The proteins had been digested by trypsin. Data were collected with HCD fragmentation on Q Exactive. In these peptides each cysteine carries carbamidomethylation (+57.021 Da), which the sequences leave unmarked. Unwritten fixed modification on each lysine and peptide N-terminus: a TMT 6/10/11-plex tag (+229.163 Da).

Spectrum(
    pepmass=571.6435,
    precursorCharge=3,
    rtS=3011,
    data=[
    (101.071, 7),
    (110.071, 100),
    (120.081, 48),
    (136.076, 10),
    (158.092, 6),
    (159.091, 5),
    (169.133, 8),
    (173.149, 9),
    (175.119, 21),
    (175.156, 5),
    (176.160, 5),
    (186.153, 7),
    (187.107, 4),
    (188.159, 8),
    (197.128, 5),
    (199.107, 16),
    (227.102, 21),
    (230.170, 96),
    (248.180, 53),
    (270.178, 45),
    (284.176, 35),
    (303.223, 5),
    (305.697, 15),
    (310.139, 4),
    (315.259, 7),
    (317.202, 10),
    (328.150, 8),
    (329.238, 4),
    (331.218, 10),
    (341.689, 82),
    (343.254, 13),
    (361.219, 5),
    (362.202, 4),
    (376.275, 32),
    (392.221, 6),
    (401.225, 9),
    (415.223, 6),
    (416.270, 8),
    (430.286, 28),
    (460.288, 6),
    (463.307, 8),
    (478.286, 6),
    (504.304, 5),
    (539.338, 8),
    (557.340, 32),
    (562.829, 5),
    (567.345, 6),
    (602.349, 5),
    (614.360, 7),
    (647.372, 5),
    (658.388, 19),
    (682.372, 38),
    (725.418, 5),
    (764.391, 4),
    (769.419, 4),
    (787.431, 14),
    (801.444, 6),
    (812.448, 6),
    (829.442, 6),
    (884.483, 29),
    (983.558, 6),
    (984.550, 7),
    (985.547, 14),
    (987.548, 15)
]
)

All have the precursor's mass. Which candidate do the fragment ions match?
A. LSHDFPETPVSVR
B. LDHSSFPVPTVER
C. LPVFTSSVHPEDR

Select A (LSHDFPETPVSVR). Looking at matched b and y ions, we get 15 for A, 5 for B and 2 for C.

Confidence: very high
Identified fragments: 175.119 [y1+] | 361.219 [y3+] | 460.288 [y4+] | 557.340 [y5+] | 658.388 [y6+] | 787.431 [y7+] | 884.483 [y8+] | 343.254 [b1+] | 430.286 [b2+] | 567.345 [b3+] | 284.176 [b3++] | 682.372 [b4+] | 341.689 [b4++] | 829.442 [b5+] | 415.223 [b5++] | 158.092 [y1-NH3+] | 769.419 [y7-H2O+] | 315.259 [a1+] | 801.444 [a5+] | 169.133 [int. PV-CO] | 187.107 [int. VS] | 197.128 [int. PV] | 199.107 [int. TP] | 227.102 [int. PE] | 310.139 [int. PET-H2O] | 328.150 [int. PET] | 110.071 [imm. H] | 120.081 [imm. F] | 230.170 [intact tag]